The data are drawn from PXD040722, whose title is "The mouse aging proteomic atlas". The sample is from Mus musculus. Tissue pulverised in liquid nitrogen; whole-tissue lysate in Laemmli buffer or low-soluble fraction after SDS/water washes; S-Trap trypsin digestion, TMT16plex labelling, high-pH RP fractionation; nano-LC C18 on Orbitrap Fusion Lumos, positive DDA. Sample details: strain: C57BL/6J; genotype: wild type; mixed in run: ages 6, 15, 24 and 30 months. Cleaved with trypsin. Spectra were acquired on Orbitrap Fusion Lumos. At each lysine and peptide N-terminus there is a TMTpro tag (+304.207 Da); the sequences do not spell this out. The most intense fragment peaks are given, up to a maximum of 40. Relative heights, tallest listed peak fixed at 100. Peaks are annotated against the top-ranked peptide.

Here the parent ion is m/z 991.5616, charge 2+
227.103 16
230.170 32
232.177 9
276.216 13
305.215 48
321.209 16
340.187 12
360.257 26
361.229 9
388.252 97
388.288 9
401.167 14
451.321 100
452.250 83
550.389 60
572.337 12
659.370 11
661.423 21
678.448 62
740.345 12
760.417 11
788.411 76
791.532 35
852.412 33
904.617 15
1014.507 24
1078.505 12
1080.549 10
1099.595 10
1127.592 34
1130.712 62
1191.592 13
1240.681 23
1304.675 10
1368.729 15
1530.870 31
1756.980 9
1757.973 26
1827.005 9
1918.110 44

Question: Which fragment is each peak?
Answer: 451.321 -> y1, 550.389 -> y2, 678.448 -> y3, 791.532 -> y4, 904.617 -> y5, 1130.712 -> y7, 1530.870 -> y11, 452.250 -> b1, 852.412 -> b5, 1078.505 -> b7, 1191.592 -> b8, 1304.675 -> b9, 661.423 -> y3-NH3, 572.337 -> b3-CH4SO, 659.370 -> b4-CH4SO, 788.411 -> b5-CH4SO, 1014.507 -> b7-CH4SO, 1127.592 -> b8-CH4SO, 1240.681 -> b9-CH4SO, 1368.729 -> b10-CH4SO, 227.103 -> int(EP), 340.187 -> int(PEL), 401.167 -> int(PSSE), 305.215 -> cleaved tag

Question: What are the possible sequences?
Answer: M[Oxidation]PSSEPELIQVK
Certainty: 99%

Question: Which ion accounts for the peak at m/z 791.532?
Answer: The annotation at m/z 791.532 is y4, which stands for the last 4 residues (IQVK), charge 1+.